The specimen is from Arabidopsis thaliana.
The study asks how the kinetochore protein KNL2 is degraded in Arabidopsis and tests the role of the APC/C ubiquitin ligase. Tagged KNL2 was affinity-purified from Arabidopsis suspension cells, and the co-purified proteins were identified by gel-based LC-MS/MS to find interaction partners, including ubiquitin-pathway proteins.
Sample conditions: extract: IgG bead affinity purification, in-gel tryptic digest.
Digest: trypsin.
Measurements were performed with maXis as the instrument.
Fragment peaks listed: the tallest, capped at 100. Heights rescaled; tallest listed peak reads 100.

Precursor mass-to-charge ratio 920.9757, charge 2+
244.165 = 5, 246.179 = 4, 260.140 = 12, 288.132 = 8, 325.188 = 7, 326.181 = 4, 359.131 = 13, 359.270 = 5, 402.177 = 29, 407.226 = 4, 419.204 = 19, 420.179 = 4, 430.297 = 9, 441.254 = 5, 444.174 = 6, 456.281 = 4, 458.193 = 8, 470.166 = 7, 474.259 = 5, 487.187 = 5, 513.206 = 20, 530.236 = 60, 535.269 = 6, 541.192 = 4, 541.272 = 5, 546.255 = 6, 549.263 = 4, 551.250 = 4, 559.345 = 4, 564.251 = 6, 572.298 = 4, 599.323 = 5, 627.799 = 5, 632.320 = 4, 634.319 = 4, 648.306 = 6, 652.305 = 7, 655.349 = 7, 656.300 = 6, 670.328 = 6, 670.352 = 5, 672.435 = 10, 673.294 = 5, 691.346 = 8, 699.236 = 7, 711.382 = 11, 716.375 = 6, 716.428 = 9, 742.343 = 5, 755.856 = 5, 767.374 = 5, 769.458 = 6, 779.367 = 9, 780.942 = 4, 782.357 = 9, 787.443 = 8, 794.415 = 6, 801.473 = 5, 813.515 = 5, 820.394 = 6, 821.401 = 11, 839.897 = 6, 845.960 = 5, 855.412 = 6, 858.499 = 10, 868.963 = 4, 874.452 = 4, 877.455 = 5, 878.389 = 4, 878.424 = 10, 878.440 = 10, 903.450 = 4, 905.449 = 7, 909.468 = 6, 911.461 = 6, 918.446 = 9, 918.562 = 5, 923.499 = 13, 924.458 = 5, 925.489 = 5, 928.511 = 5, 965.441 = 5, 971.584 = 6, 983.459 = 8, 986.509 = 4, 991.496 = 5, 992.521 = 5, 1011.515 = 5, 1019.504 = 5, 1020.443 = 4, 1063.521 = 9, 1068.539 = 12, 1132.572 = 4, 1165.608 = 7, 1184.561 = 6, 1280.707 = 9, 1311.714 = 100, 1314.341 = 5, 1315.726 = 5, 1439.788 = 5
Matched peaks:
m/z 246.179: y2
m/z 359.270: y3
m/z 430.297: y4
m/z 559.345: y5
m/z 672.435: y6
m/z 787.443: y7
m/z 858.499: y8
m/z 971.584: y9
m/z 1311.714: y12
m/z 1439.788: y13
m/z 288.132: b2
m/z 402.177: b3
m/z 530.236: b4
m/z 983.459: b8
m/z 769.458: y7-H2O
m/z 599.323: y11-NH3^2+
m/z 711.382: y13-H2O^2+
m/z 513.206: b4-NH3
m/z 965.441: b8-H2O
m/z 260.140: a2
Match: [+26.0157]-NFNQPENLADLEALVK
Estimated probability: 0.90
Mods: an acetaldehyde adduct on the N-terminus
Monoisotopic mass: 1839.9367 Da
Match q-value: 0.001
From protein: L-galactono-1,4-lactone dehydrogenase, mitochondrial (GLDH, Q9SU56)
Location: 125-140
Species: Arabidopsis thaliana
Order not shown by the fragments: N1-F2, P5-N7, V15-K16